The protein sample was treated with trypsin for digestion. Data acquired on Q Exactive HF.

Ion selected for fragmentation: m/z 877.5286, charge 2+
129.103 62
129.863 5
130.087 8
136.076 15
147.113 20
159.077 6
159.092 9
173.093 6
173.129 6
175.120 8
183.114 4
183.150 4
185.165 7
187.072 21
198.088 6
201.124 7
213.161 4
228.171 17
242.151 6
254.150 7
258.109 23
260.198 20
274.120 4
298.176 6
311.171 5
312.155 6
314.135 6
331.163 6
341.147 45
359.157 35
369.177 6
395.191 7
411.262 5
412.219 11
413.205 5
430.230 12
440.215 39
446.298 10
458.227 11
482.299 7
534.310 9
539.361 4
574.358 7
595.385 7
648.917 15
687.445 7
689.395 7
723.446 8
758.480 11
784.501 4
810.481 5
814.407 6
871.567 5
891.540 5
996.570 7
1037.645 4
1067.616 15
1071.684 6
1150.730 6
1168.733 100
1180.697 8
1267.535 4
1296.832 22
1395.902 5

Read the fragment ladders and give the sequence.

The 2+ precursor ion, m/z 877.5286, has neutral mass 1753.043 Da.

Reading from the C-terminal end, the y series starts at water plus a proton (19.018):
y1 147.113: +128.095 = K
y2 260.198: +113.085 = L/I
y4 446.298: +186.100 = a gap that may be S + V (this step gives no order)
y5 574.358: +128.060 = Q
y6 687.445: +113.087 = L/I
y7 758.480: +71.035 = A
y8 871.567: +113.087 = L/I
y10 1071.684: +200.117 = a gap that may be L/I + S, or T + V (this step gives no order)
y11 1168.733: +97.049 = P
y12 1296.832: +128.099 = K
y13 1395.902: +99.070 = V
Whole peptide (MH+) minus the last y ion: 358.15 = an unresolved gap

b series | from N-terminus | start H+ (1.007):
b ion 187.072: +186.065 = a gap that may be W, or A + D, or E + G (this step gives no order)
b ion 258.109: +71.037 = A
b ion 359.157: +101.048 = T
b ion 458.227: +99.070 = V
b ion 996.570: +538.343 = an unresolved gap
b ion 1067.616: +71.046 = A
b ion 1180.697: +113.081 = L/I

So far the sequence reads {186.065}ATVKP{200.117}LALQ{186.100}LK, with masses in place of the unread parts. Mass does not tell L from I, so L stands for either.

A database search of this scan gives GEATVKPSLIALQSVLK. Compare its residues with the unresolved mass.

186.065 Da is GE, whose residues add up to 186.064.
200.117 Da is SL, whose residues add up to 200.116.
186.100 Da is SV, whose residues add up to 186.100.
Whole peptide: calculated 1753.035 Da, measured 1753.043.

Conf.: confident
Assignments: 147.113 [y1] | 260.198 [y2] | 446.298 [y4] | 574.358 [y5] | 687.445 [y6] | 758.480 [y7] | 871.567 [y8] | 1071.684 [y10] | 1168.733 [y11] | 1296.832 [y12] | 648.917 [y12^2+] | 1395.902 [y13] | 784.501 [y15^2+] | 187.072 [b2] | 258.109 [b3] | 359.157 [b4] | 458.227 [b5] | 996.570 [b10] | 1067.616 [b11] | 534.310 [b11^2+] | 1180.697 [b12] | 129.103 [y1-H2O] | 130.087 [y1-NH3] | 1150.730 [y11-H2O] | 341.147 [b4-H2O] | 440.215 [b5-H2O] | 689.395 [b14-H2O^2+] | 159.077 [a2] | 331.163 [a4] | 430.230 [a5] | 173.093 [int AT] | 173.129 [int TV-CO] | 183.114 [int TV-H2O] | 185.165 [int VL-CO] | 201.124 [int TV] | 213.161 [int VL] | 228.171 [int VK] | 242.151 [int LQ] | 298.176 [int PSL] | 411.262 [int PSLI] | 482.299 [int PSLIA] | 595.385 [int PSLIAL]